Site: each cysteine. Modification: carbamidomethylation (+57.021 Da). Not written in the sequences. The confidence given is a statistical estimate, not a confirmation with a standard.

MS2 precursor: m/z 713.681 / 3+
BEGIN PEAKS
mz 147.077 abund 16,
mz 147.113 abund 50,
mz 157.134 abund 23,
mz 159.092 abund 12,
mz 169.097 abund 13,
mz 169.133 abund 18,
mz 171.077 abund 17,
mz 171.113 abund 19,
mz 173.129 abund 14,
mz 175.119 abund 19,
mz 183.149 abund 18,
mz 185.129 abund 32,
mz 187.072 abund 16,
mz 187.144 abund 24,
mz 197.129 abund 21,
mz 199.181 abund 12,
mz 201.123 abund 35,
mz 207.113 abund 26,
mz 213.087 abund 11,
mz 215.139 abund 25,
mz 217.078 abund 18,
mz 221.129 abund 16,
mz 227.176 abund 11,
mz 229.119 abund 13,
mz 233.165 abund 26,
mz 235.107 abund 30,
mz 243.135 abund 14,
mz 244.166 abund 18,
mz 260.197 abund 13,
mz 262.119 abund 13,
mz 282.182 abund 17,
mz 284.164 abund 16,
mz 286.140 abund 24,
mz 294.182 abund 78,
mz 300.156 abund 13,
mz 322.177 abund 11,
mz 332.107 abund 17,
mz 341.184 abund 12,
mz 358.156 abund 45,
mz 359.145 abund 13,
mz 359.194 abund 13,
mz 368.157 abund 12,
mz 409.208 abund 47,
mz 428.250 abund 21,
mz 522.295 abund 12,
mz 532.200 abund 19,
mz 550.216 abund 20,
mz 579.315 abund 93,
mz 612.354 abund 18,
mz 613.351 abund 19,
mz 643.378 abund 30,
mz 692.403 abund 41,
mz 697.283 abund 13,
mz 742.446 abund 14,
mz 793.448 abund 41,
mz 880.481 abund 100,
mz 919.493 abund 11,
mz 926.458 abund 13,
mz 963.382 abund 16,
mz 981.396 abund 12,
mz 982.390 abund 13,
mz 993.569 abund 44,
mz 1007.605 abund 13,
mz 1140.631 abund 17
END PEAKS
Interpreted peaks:
147.113: y1 +K
294.182: y2 +F
409.208: y3 +D
522.295: y4 +I
579.315: y5 +G
692.403: y6 +I
793.448: y7 +T
880.481: y8 +S
993.569: y9 +I
1140.631: y10 +F
235.107: b2 +FS
550.216: b5 +EDA
697.283: b6 +F
532.200: b5-H2O
981.396: b9-H2O
982.390: b9-NH3
207.113: a2
171.113: internal IG
173.129: internal IS-CO
187.072: internal DA
187.144: internal TI-CO
197.129: internal TI-H2O
201.123: internal IS
215.139: internal TI
229.119: internal ID
262.119: internal FN
286.140: internal GID
332.107: internal SED
359.194: internal STIG
Call: FSEDAFNSTFISTIGIDFK
ID confidence: 0.98
Not ruled out: none close
Modified residues: none
Chemical formula: C99H143N21O32
Theoretical neutral mass: 2138.0208 Da
Bonds covered: 13 of 18
Protein: Ras-related protein Rab-8A (RAB8A, P61006)
Position in protein: 28-46
Taxon: Homo sapiens
Precursor neutral mass: 2138.021 Da
Order not fixed by the main ion series: F1-S2, E3-A5, N7-T9

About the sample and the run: Taxonomy: Homo sapiens. Sample conditions: material: cell line; strain: OVCAR5. The proteins were cleaved with trypsin. Frag. method: HCD.